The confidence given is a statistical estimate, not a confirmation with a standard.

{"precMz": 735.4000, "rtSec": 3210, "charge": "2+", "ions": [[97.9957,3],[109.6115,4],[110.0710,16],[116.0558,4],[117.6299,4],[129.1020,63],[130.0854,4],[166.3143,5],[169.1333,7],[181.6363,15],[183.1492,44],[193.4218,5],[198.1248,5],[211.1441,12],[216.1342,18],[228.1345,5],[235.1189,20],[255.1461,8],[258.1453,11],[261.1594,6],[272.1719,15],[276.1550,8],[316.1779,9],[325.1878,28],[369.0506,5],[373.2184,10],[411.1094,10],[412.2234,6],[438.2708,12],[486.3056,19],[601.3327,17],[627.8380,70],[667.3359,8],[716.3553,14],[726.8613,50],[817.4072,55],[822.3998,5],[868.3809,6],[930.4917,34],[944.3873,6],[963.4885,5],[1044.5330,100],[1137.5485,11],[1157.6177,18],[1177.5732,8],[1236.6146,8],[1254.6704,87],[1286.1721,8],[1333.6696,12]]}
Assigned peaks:
  272.1719 y_2 +PR
  373.2184 y_3 +T
  486.3056 y_4 +I
  601.3327 y_5 +D
  716.3553 y_6 +D
  817.4072 y_7 +T
  930.4917 y_8 +L
  1044.5330 y_9 +N
  1157.6177 y_10 +I
  1254.6704 y_11 +P
  627.8380 y_11^2
  216.1342 b_2 +SK
  255.1461 y_2-NH3
  198.1248 b_2-H2O
  183.1492 internal PI-CO
  211.1441 internal PI
  228.1345 internal IN
  325.1878 internal PIN
  438.2708 internal PINL
Sequence: SKPINLTDDITPR, high
Elemental formula: C63H108N18O22; Theoretical neutral mass: 1468.7886 Da; Precursor error: -2.1 ppm; Intensity explained: 63%; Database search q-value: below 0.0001; Neutral mass: 1468.785 Da; Order not fixed by the main ion series: S1-K2, P12-R13

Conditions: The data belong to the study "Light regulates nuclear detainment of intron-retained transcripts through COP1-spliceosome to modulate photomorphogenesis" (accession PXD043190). Species sampled: Arabidopsis thaliana. Conditions of this sample: genotype: DCS2 overexpression (YFP tag); treatment: immunoprecipitation bait DCS2 (YFP tag). The enzyme used for digestion was trypsin. Recorded with HCD fragmentation (instrument: Orbitrap Fusion).